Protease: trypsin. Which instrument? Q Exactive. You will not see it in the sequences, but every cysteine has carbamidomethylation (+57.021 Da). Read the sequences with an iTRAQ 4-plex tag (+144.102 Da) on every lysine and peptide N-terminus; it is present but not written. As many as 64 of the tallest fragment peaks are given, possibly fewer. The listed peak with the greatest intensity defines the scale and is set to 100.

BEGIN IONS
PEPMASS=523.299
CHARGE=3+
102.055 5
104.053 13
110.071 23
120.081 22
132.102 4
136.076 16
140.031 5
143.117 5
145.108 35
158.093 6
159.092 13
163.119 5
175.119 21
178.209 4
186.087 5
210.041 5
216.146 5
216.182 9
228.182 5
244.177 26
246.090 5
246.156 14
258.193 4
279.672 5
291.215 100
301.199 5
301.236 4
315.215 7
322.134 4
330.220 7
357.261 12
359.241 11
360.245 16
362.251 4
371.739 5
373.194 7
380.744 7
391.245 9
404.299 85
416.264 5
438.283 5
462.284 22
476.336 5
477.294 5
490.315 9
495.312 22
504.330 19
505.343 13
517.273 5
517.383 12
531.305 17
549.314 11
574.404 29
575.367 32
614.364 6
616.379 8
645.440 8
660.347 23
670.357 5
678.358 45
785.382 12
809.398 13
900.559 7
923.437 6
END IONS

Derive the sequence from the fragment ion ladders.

The precursor has m/z 523.299 and charge 3+, which gives a neutral mass of 1566.875 Da.

y series | from C-terminus | start H2O + H+ (19.018):
y1 291.215: +272.197 = K(+144.10)
y2 404.299: +113.084 = L/I
y3 517.383: +113.084 = L/I
y4 574.404: +57.021 = G
y5 645.440: +71.036 = A
The gap from the last y ion to the whole peptide (MH+) is 922.44, which corresponds to residues not identified by this step

In the b series, reading runs from the N-terminus and begins at a proton (1.007):
b1 244.177: +243.170 = V with the terminal +144.10
b2 391.245: +147.068 = F
b3 462.284: +71.039 = A
b4 549.314: +87.030 = S
b5 678.358: +129.044 = E
b6 809.398: +131.040 = M
b7 923.437: +114.039 = N

The spectrum is assigned to VFASEMNAGIIK, calculated mass 1566.868 Da. Caveat: nothing in these steps tells L from I.

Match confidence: very strong
Identified fragments: 291.215 y1; 404.299 y2; 517.383 y3; 574.404 y4; 645.440 y5; 244.177 b1; 391.245 b2; 462.284 b3; 549.314 b4; 678.358 b5; 809.398 b6; 923.437 b7; 531.305 b4-H2O; 660.347 b5-H2O; 216.182 a1; 158.093 int(NA-CO); 186.087 int(NA); 246.090 int(MN); 102.055 imm(E); 104.053 imm(M); 120.081 imm(F); 145.108 cleaved tag